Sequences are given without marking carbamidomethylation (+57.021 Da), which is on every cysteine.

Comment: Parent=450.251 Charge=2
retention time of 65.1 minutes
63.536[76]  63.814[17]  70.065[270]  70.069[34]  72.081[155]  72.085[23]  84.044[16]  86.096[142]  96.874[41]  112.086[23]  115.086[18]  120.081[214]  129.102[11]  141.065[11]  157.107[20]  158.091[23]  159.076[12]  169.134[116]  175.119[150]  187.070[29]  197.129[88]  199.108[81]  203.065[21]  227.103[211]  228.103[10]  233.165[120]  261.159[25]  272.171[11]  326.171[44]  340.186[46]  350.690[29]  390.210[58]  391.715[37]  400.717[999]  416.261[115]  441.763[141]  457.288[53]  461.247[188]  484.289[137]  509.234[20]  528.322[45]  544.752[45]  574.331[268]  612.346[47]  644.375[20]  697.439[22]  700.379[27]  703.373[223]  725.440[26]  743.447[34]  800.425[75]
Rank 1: VPEIASQR, confident
Share of listed intensity explained: 70%; Stretches of unproven order: S6-Q7
Peaks accounted for: 70.065 imm(P), 72.081 imm(V), 84.044 imm(E-H2O), 86.096 imm(L/I), 112.086 imm(R-NH3), 141.065 int(AS-H2O), 157.107 y1-H2O, 158.091 y1-NH3, 159.076 int(AS), 169.134 a2, 175.119 y1, 197.129 b2, 199.108 int(PE-CO), 227.103 int(PE), 326.171 b3, 340.186 int(PEI), 390.210 y3, 391.715 y7-H2O²⁺, 400.717 y7²⁺, 461.247 y4, 574.331 y5, 703.373 y6, 800.425 y7
Probably co-isolated: RVLDQIR (2+, m/z 450.28): 416.261 y3, 484.289 b4, 612.346 b5, 644.375 y5, 743.447 y6

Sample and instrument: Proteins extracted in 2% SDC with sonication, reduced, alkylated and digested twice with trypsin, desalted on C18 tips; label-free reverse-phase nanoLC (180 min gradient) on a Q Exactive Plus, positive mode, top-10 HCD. Sample conditions: organism: Synechococcus; treatment: cyanophage infection. Digestion of the proteins employed trypsin. Fragmentation was carried out by HCD.